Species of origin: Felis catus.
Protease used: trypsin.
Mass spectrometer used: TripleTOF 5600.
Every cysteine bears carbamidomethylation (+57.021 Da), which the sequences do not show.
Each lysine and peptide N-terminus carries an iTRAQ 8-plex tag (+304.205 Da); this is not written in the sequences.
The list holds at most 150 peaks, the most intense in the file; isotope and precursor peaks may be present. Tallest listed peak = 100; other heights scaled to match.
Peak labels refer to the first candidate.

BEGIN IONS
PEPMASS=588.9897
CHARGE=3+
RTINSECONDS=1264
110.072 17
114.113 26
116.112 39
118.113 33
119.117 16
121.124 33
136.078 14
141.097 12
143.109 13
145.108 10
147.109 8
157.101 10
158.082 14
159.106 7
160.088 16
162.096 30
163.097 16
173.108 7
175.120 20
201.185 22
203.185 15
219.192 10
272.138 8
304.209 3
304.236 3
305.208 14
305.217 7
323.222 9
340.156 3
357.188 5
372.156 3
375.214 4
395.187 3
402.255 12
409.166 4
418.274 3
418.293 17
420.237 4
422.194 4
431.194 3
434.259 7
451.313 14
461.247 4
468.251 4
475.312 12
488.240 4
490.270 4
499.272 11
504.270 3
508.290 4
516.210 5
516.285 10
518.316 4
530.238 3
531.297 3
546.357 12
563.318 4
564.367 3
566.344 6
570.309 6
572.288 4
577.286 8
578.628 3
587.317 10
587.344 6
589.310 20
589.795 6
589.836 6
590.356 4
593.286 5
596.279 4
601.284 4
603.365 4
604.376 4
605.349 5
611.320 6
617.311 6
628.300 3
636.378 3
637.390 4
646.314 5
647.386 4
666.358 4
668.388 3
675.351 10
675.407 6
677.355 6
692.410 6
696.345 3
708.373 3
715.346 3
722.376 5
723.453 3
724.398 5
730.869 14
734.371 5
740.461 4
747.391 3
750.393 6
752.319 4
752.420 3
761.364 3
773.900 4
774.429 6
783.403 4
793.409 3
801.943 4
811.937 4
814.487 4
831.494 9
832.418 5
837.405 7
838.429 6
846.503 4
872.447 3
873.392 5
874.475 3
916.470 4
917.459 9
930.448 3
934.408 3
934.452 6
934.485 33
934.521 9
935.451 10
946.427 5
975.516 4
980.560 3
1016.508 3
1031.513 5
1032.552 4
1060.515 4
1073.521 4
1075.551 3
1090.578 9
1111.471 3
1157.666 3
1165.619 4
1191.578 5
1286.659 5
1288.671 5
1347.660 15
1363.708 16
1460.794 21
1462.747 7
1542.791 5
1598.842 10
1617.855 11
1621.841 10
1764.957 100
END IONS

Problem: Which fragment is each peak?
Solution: 175.120 y1; 516.285 y4; 587.317 y5; 750.393 y6; 837.405 y7; 934.485 y8; 1090.578 y9; 1347.660 y12; 418.293 b1; 475.312 b2; 546.357 b3; 675.407 b4; 831.494 b5; 508.290 b7(2+); 1363.708 b10; 272.138 y2-NH3; 499.272 y4-NH3; 570.309 y5-NH3; 916.470 y8-H2O; 917.459 y8-NH3; 1073.521 y9-NH3; 814.487 b5-NH3; 1764.957 precursor; 357.188 int AER; 646.314 int PSYANI; 136.078 imm. Y; 305.208 tag ion; 114.113 tag reporter; 116.112 tag reporter; 118.113 tag reporter; 119.117 tag reporter

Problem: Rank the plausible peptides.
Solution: LGAERPSYANINR
Match confidence: high
Not ruled out: n/a

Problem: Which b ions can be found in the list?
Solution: b1, b2, b3, b4, b5, b7 and b10.

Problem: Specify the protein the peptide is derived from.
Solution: Tubulin alpha chain (TUBAL3, A0ABI7XU03), residues 184 to 196.